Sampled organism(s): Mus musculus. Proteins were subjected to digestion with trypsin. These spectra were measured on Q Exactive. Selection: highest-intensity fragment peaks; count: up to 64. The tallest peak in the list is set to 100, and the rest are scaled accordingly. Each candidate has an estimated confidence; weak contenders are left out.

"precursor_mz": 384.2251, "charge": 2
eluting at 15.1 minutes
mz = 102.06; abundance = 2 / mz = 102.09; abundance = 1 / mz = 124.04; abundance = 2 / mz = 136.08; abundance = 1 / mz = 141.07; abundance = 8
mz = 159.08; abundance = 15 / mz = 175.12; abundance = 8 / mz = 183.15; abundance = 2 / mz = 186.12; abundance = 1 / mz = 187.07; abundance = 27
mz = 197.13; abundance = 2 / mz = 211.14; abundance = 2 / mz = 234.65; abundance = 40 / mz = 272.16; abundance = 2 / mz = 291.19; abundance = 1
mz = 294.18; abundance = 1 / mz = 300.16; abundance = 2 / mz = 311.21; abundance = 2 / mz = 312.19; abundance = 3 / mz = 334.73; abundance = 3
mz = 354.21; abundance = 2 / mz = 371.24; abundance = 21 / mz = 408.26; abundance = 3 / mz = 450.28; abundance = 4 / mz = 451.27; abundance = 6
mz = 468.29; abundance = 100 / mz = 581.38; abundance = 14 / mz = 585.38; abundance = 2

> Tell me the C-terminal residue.
Arginine [R].

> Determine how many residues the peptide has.
Number of residues: 7.

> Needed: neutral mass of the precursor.
766.436 Da, i.e. (m/z − 1.00728) × 2.

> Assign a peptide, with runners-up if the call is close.
GEIPPVR
Chance of being right: 90%

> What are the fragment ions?
y1	175.12
y3	371.24
y4	468.29
y4^2	234.65
y5	581.38
y5^2	291.19
b2	187.07
b3	300.16
y3-17	354.21
y4-18	450.28
y4-17	451.27
a2	159.08
a3	272.16
internal IP-28	183.15
internal PV	197.13
internal IP	211.14
internal PPV	294.18
E immonium	102.06

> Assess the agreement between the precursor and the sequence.
The m/z should be 384.2241 in theory, so the error is +2.5 ppm.

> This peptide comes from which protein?
Ropporin-1 (Ropn1, Q9ESG2), residues 47 to 53.

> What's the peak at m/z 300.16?
The ion b3 gives the peak at m/z 300.16; it corresponds to the first 3 residues (GEI), charge 1+.

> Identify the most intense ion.
That's y4 at m/z 468.29, in other words the last 4 residues (PPVR), charge 1+.